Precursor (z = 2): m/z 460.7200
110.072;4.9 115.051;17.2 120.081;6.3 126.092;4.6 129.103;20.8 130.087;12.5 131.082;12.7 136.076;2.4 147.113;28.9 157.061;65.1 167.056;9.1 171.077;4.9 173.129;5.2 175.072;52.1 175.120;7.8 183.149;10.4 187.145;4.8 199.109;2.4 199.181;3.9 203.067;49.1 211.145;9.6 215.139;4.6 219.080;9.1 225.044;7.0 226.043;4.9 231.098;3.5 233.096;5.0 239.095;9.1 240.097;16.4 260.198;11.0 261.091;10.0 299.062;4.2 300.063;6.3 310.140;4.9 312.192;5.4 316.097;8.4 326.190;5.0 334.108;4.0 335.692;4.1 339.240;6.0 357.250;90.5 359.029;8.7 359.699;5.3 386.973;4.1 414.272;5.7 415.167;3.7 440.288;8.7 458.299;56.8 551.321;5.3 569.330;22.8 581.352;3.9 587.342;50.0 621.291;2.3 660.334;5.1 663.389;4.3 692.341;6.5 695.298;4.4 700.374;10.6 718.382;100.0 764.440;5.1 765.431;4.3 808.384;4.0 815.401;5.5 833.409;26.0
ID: SDMETPLK (confidence 90%)
Formula: C38H65N9O15S; Calculated monoisotopic mass: 919.4321 Da; Neutral mass: 919.425 Da
Marked peaks: 129.103 y_1-H2O, 130.087 y_1-NH3, 147.113 y_1, 175.072 a_2, 183.149 internal-PL-CO, 199.109 internal-TP, 203.067 b_2, 211.145 internal-PL, 231.098 internal-ET, 233.096 internal-ME-CO, 260.198 y_2, 261.091 internal-ME, 312.192 internal-TPL, 316.097 b_3-H2O, 334.108 b_3, 339.240 y_3-H2O, 357.250 y_3, 359.699 y_6^2, 440.288 y_4-H2O, 458.299 y_4, 569.330 y_5-H2O, 587.342 y_5, 700.374 y_6-H2O, 718.382 y_6, 815.401 y_7-H2O, 833.409 y_7

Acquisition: Sample organism: Homo sapiens. MS/MS fragmentation: HCD.